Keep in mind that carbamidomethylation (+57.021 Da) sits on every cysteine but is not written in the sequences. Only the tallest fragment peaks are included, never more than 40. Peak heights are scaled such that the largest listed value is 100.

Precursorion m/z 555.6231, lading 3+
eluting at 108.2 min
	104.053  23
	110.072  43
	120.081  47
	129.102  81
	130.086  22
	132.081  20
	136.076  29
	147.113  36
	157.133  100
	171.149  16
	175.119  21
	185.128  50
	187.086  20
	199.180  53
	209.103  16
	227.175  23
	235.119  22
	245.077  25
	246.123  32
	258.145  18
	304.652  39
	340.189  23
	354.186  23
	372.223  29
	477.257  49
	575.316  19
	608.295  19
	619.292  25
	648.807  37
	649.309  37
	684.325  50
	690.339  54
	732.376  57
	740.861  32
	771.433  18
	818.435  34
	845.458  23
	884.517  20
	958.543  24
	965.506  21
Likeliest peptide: unidentified
Neutral mass: 1663.847 Da

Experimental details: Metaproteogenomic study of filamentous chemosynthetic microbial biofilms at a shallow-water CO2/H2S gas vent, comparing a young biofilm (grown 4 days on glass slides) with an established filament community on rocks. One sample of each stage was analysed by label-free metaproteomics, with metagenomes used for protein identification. Protein digestion was performed with trypsin.